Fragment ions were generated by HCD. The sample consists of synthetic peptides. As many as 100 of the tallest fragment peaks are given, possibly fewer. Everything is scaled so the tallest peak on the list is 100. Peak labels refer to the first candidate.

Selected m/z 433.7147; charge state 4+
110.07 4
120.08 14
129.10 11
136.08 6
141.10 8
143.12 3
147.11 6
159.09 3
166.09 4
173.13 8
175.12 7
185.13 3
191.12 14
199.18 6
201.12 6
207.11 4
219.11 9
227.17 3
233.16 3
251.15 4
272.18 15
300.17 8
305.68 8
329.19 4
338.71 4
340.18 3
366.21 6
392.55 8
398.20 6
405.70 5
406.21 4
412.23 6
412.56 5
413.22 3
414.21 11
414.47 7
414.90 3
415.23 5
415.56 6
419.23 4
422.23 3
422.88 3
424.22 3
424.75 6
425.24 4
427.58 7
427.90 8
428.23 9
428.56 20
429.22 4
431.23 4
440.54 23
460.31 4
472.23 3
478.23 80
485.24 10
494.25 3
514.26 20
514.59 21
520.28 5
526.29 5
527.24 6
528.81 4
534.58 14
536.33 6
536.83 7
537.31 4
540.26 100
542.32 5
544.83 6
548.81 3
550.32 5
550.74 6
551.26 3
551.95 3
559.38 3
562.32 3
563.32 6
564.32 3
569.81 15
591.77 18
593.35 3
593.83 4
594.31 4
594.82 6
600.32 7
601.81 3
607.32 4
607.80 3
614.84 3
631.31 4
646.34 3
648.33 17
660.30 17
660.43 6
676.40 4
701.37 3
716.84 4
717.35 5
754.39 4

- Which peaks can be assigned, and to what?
  y1 (175.12) | y8++ (527.24) | y9++ (591.77) | y10++ (660.30) | y10+++ (440.54) | y11++ (716.84) | y11+++ (478.23) | y12+++ (540.26) | b2 (300.17) | b5++ (340.18) | b10+++ (428.23) | a2 (272.18) | int EAQR (485.24) | H immonium (110.07) | F immonium (120.08) | W immonium (159.09)

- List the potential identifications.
  LWLHEAQRTFC[Carbamidomethyl]DR
Match confidence: secure

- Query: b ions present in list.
  b2, b5 and b10.

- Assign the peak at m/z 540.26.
  Peak at m/z 540.26, assigned y12+++: the last 12 residues (WLHEAQRTFCDR), charge 3+.

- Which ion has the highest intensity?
  m/z 540.26 is identified as y12+++, representing the last 12 residues (WLHEAQRTFCDR), charge 3+.

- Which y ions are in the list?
  y1, y8, y9, y10, y11 and y12.